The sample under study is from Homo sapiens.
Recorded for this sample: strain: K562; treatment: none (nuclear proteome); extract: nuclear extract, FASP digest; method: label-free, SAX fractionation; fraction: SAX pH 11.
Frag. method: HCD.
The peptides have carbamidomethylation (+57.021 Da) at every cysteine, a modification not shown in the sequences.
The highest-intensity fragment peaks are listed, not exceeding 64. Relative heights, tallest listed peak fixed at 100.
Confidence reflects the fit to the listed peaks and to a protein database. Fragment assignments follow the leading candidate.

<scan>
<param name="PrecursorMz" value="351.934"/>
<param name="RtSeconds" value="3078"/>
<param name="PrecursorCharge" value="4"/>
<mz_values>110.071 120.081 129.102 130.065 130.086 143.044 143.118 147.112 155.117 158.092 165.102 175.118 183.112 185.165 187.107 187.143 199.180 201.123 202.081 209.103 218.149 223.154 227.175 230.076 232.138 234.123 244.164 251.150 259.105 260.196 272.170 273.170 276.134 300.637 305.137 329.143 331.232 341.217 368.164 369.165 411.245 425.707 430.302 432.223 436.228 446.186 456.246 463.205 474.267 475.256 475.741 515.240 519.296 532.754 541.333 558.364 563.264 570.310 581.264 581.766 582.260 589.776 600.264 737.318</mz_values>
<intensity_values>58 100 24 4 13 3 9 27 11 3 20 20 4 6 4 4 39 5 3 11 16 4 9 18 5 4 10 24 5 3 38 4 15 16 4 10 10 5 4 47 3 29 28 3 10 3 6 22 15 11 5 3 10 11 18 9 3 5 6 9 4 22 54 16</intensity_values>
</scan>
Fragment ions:
175.118 y1 +R
463.205 y3 +CQ
600.264 y4 +H
300.637 y4(2+)
737.318 y5 +H
369.165 y5(2+)
425.707 y6(2+) +L
532.754 y8(2+) +DV
589.776 y9(2+) +N
227.175 b2 +LI
341.217 b3 +N
456.246 b4 +D
158.092 y1-17
581.264 y9-17(2+)
199.180 a2
329.143 internal NDV
110.071 H immonium
Best hit: LINDVLHHCQR
ID confidence: 99%
Other candidates: -
Formula: C59H97N21O17S
Matched intensity: 40%
Cleavages seen: 8 of 10
Source protein: Calcium homeostasis endoplasmic reticulum protein (CHERP, Q8IWX8)
Residues the ladder does not order: C9-Q10